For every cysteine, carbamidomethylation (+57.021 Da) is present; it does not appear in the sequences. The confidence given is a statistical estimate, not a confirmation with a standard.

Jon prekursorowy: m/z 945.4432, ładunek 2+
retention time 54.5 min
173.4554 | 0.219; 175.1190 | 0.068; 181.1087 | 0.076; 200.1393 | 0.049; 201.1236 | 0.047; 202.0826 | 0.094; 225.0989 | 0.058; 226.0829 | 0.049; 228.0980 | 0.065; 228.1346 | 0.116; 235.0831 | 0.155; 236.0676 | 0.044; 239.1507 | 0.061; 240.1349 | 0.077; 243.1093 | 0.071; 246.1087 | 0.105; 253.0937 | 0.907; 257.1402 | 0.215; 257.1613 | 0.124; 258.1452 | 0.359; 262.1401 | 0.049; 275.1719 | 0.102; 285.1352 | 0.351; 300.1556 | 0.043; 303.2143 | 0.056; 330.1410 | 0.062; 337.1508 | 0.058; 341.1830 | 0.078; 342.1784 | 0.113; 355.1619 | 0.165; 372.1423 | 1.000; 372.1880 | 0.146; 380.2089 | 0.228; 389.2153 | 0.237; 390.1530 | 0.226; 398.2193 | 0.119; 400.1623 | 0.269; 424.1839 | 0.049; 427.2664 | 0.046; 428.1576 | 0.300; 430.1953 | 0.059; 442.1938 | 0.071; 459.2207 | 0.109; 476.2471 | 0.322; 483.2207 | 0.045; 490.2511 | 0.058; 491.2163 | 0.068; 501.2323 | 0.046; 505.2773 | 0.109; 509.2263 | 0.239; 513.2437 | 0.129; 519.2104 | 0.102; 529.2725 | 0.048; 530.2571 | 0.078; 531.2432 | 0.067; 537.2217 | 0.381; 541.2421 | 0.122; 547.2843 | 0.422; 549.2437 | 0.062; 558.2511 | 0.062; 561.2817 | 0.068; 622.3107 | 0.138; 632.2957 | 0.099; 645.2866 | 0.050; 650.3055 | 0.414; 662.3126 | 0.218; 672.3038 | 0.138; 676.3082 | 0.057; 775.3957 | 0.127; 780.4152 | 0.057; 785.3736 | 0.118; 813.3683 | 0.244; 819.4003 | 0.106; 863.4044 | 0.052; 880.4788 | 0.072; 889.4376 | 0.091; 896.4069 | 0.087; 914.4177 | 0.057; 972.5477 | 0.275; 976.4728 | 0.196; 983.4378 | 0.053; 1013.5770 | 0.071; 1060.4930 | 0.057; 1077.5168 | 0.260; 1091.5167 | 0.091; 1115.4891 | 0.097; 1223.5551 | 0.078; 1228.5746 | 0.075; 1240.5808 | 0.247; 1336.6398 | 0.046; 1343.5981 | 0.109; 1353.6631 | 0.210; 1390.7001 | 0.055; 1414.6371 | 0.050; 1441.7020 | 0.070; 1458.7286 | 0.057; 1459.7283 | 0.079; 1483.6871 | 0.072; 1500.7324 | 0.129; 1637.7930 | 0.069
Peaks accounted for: y2 +QK 275.1719, y3 +N 389.2153, y4 +S 476.2471, y5 +A 547.2843, y6 +D 662.3126, y7 +L 775.3957, y8 +N 889.4376, y9 +S 976.4728, y10 +T 1077.5168, y11 +Y 1240.5808, y12 +L 1353.6631, y13 +F 1500.7324, y14 +H 1637.7930, y14^2+ 819.4003, b2 +HD 253.0937, b3 +H 390.1530, b4 +F 537.2217, b5 +L 650.3055, b6 +Y 813.3683, b7 +T 914.4177, b8^2+ +S 501.2323, b9 +N 1115.4891, b9^2+ 558.2511, b10 +L 1228.5746, b11 +D 1343.5981, b11^2+ 672.3038, b12 +A 1414.6371, y2-18 257.1613, y2-17 258.1452, y3-17 372.1880, y4-17 459.2207, y5-18 529.2725, y5-17 530.2571, y6-17 645.2866, y10-17 1060.4930, y11-17 1223.5551, y12-17 1336.6398, b2-18 235.0831, b3-18 372.1423, b4-18 519.2104, b5-18 632.2957, b7-18 896.4069, b8-18 983.4378, b9-18^2+ 549.2437, a2 225.0989, a4 509.2263, a5 622.3107, a6 785.3736, internal NL-28 200.1393, internal SN 202.0826, internal NL 228.1346, internal NQ 243.1093, internal HF-28 257.1402, internal HF 285.1352, internal LDA 300.1556, internal SNQ 330.1410, internal HFL 398.2193, internal DHF 400.1623, internal SNLD 430.1953, internal DHFL 513.2437, internal HFLY 561.2817
Best candidate: HDHFLYTSNLDASNQK
Est. probability: 98%
Modified residues: none | Monoisotopic mass: 1888.8704 Da | Precursor mass error: +0.8 ppm | Matched intensity: 75% | Backbone bonds with an ion: 13 of 15

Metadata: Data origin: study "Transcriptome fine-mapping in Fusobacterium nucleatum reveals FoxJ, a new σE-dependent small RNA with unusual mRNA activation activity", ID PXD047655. Species sampled: Fusobacterium nucleatum subsp. nucleatum ATCC 23726. Experimental condition: strain: ATCC 23726; material: cells; genome: NZ_CP028109.1. The sample was digested using trypsin. Fragment spectra were generated by HCD and measured on Orbitrap Fusion.